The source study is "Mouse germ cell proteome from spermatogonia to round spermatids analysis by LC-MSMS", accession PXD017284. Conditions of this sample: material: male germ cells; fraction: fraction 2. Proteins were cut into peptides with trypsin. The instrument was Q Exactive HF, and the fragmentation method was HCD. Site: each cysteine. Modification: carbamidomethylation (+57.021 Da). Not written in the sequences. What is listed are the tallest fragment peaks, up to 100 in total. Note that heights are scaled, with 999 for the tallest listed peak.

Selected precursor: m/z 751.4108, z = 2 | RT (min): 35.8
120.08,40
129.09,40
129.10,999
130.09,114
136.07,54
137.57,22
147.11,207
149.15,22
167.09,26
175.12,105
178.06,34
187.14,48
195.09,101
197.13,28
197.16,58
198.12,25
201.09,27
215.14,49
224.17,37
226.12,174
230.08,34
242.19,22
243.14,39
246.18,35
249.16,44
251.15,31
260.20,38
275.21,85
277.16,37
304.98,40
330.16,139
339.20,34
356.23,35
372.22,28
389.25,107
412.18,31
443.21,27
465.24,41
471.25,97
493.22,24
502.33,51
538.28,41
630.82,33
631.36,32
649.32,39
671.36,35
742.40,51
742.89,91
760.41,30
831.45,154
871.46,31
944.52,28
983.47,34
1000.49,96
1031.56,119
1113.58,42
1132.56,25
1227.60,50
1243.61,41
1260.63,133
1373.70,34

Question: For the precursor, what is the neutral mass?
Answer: (m/z − 1.00728) × 2 = 1500.807 Da.

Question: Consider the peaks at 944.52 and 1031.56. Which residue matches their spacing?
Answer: Gap 87.04: serine (S), residue mass 87.03.

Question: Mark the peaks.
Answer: y1-H2O 129.10, y1-NH3 130.09, y1 147.11, internal AE 201.09, b2-H2O 224.17, internal ND 230.08, b2 242.19, internal NK 243.14, y2 275.21, b3-NH3 339.20, b3 356.23, y3-NH3 372.22, y3 389.25, internal IAEE 443.21, b4 471.25, y4 502.33, y11++ 630.82, y5 631.36, b6 671.36, b7 742.40, p-NH3++ 742.89, y6 760.41, y7 831.45, b8 871.46, y8 944.52, b9-NH3 983.47, b9 1000.49, y9 1031.56, b10 1113.58, b11 1227.60, y11-NH3 1243.61, y11 1260.63, y12 1373.70

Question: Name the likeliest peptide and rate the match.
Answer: KLNDSIAEELNKK
ID confidence: 0.99
Also possible: none close

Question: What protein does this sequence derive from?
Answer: DNA-directed RNA polymerase III subunit RPC8 (Polr3h, Q9D2C6), residues 21 to 33.

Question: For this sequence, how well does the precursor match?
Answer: Against the calculated m/z of 751.4147, the error is -5.1 ppm.

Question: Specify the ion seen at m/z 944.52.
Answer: Ion: y8. m/z: 944.52. Corresponds to the last 8 residues (IAEELNKK), charge 1+.

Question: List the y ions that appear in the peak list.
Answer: y1, y2, y3, y4, y5, y6, y7, y8, y9, y11 and y12.